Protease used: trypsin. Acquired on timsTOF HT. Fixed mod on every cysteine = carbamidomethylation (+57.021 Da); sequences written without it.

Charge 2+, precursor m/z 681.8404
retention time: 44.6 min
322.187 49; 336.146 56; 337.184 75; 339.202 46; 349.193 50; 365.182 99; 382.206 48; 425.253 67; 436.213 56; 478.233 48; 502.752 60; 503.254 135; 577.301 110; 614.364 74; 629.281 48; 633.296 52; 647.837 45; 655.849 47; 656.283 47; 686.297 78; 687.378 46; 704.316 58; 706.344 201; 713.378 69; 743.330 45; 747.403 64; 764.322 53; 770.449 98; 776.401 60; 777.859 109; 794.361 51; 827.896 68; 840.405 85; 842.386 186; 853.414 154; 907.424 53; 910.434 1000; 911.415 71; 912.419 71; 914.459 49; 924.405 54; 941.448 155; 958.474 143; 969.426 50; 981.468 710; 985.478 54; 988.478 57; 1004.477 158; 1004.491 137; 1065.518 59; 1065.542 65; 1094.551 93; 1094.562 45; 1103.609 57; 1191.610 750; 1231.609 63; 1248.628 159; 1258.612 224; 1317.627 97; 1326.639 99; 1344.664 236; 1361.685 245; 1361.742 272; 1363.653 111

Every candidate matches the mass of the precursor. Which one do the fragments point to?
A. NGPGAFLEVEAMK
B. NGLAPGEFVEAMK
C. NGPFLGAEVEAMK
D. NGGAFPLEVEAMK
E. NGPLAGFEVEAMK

(E)
Count of matched b and y ions: 7 for A, 7 for B, 7 for C, 6 for D and 11 for E.

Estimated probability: 99%
Explained peaks: int. GPLA 339.202, y3 349.193, b4-NH3 365.182, b4 382.206, b5-NH3 436.213, y4 478.233, y5 577.301, y6 706.344, y7 853.414, y8 910.434, y9 981.468, y10 1094.551, y11 1191.610, y12-NH3 1231.609, y12 1248.628